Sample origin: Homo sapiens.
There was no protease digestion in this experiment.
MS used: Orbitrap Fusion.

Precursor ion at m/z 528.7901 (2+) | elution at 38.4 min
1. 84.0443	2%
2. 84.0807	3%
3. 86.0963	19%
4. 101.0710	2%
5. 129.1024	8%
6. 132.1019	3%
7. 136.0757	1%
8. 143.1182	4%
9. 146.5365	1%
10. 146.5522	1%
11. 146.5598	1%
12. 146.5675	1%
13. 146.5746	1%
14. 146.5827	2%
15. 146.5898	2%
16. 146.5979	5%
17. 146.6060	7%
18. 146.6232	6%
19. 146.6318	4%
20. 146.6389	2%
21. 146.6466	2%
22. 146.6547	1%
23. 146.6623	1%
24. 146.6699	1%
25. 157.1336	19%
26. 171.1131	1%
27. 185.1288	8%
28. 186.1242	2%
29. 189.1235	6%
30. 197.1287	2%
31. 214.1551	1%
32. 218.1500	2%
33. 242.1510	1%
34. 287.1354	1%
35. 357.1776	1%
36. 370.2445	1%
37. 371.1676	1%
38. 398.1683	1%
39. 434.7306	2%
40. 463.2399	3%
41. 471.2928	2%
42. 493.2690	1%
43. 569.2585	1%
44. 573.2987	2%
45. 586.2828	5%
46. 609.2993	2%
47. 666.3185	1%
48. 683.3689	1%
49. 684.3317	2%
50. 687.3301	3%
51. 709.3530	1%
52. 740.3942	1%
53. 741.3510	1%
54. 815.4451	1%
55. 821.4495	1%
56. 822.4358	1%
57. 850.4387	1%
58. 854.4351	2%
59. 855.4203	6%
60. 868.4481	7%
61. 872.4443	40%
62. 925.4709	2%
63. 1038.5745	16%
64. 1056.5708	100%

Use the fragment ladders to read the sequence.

Neutral precursor mass: 1055.566 Da, from m/z 528.7901 at charge 2+.

y series from the C-terminal end, starting value H2O + H+ (19.018):
y1 132.1019: +113.0841 = L/I
y2 189.1235: +57.0216 = G
y? 586.2828: +397.1593 = an unread stretch
y? 687.3301: +101.0473 = T
y? 872.4443: +185.1142 = a gap that could be G + K
Step from the final y ion to the whole peptide (MH+): 184.13 = a gap that could be A + L/I

Here is the b series, read from the N-terminus and starting from a proton (1.007):
b2 185.1288: +184.1215 = a gap that could be A + L/I
b3 242.1510: +57.0222 = G
b4 370.2445: +128.0935 = K
b5 471.2928: +101.0483 = T
b7 683.3689: +212.0761 = a gap that could be D + P
b8 740.3942: +57.0253 = G
b9 868.4481: +128.0539 = Q
b10 925.4709: +57.0228 = G
End of the b ladder to MH+ - H2O: 113.09 = L/I

Combined: <gap 184.1215>GKT<gap 212.0761>GQGL. These steps give only the mass of each gap. I and L are not distinguished.

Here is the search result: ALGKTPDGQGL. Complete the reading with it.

AL weighs 184.121, for the gap of 184.1215.
PD weighs 212.080, for the gap of 212.0761.
Its calculated mass is 1055.561 Da, and the precursor gives 1055.566.

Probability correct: 99%
Fragment assignments: 84.0443 Imm-Q-NH3, 84.0807 Imm-K-NH3, 86.0963 Imm-L/I, 101.0710 Imm-Q, 132.1019 y1, 157.1336 a2, 171.1131 y2-H2O, 185.1288 b2, 186.1242 internal-GK, 189.1235 y2, 214.1551 a3, 242.1510 b3, 357.1776 y4-NH3, 370.2445 b4, 398.1683 internal-PDGQ, 434.7306 b9²⁺, 463.2399 b10²⁺, 471.2928 b5, 493.2690 y10²⁺, 569.2585 y6-NH3, 586.2828 y6, 683.3689 b7, 687.3301 y7, 740.3942 b8, 850.4387 b9-H2O, 854.4351 y9-H2O, 855.4203 y9-NH3, 868.4481 b9, 872.4443 y9, 925.4709 b10, 1056.5708 parent